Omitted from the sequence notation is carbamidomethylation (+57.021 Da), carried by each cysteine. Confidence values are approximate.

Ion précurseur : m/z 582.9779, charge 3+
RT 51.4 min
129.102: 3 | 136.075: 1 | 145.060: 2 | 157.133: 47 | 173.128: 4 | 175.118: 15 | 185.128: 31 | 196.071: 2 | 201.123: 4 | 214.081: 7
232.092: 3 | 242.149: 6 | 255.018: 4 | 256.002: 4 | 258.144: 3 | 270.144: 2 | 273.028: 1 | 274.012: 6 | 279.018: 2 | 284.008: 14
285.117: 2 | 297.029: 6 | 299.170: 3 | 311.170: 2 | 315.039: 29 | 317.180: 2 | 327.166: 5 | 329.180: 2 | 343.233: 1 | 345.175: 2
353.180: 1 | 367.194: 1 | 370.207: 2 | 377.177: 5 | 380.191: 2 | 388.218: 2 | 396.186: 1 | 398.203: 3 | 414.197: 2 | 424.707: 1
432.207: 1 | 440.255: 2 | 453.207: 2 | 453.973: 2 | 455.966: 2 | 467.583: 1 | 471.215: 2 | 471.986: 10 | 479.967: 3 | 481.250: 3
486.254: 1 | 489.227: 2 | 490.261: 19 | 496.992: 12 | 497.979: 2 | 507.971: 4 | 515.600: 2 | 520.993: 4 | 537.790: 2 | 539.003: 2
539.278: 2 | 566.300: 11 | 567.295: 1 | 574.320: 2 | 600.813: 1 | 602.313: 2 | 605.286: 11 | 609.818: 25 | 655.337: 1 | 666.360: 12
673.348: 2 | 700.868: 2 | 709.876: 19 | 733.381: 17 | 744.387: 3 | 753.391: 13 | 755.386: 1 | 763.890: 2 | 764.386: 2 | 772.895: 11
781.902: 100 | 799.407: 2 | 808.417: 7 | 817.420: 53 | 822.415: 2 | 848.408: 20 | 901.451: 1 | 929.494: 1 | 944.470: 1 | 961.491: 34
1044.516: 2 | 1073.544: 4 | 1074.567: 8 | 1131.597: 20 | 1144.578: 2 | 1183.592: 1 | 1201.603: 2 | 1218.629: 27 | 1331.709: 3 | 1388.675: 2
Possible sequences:
- LAGSSLSGILDKDLSDR	99%
Mods: none
Molecular formula: C73H127N21O28
Explained intensity: 76%
Order taken from the database: S15-D16
Ions assigned:
145.060 GS internal
157.133 a2
173.128 SL-CO internal
175.118 y1
185.128 b2
201.123 SL internal
214.081 GSS-H2O internal
232.092 GSS internal
242.149 b3
258.144 LSG internal
311.170 b4-H2O
329.180 b4
345.175 GSSL internal
367.194 y6++
377.177 y3
398.203 b5-H2O
424.707 y7++
481.250 y8++
490.261 y4
537.790 y9++
566.300 y10++
600.813 y11-H2O++
605.286 y5
609.818 y11++
655.337 b8-H2O
666.360 y12++
673.348 b8
700.868 y13-H2O++
709.876 y13++
733.381 y6
744.387 y14-H2O++
753.391 y14++
772.895 y15-H2O++
781.902 y15++
808.417 y16-H2O++
817.420 y16++
848.408 y7
944.470 y8-NH3
961.491 y8
1074.567 y9
1131.597 y10
1201.603 y11-NH3
1218.629 y11
1331.709 y12

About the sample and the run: The biological material was derived from Homo sapiens. The fragmentation method was HCD.